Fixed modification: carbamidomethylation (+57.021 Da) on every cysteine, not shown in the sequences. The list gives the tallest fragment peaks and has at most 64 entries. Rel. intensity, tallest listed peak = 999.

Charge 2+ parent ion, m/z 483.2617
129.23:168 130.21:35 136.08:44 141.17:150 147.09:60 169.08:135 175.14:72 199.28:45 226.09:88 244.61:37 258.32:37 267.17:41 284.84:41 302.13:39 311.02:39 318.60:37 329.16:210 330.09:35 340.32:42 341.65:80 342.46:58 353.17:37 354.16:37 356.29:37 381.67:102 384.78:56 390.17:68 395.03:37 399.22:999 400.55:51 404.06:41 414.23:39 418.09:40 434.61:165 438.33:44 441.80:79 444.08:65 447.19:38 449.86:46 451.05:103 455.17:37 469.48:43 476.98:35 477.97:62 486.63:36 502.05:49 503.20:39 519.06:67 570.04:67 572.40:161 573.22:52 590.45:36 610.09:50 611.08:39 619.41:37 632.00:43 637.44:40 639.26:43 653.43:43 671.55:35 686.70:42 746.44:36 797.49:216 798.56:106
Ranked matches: {"PAPQKDGPR": 0.99}
Formula: C41H68N14O13 | Calculated monoisotopic mass: 964.5090 Da | Error: -0.2 ppm | Cleavages seen: 5 of 8 | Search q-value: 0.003 | From protein: Translation initiation factor IF-3 (infC, B7KV98) | Neutral mass: 964.509 Da | Order not shown by the fragments: P3-Q4, K5-D6, G7-P8
Identified fragments:
399.22  y_7^2+
797.49  y_7
329.16  y_3
434.61  y_8^2+
572.40  y_5
141.17  a_2
169.08  b_2
798.56  y_7 isotope
175.14  y_1
573.22  y_5 isotope
637.44  b_6
619.41  b_6-H2O

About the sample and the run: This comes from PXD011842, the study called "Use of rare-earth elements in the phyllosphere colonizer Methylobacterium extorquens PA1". The specimen is from Methylorubrum extorquens PA1. Experimental condition: strain: PA1; material: bacterial cells; setting: in planta (Arabidopsis thaliana phyllosphere). Digestion was done with trypsin. Spectra from Orbitrap Fusion, fragmentation method HCD. Fragment tolerance: 0.5 m/z.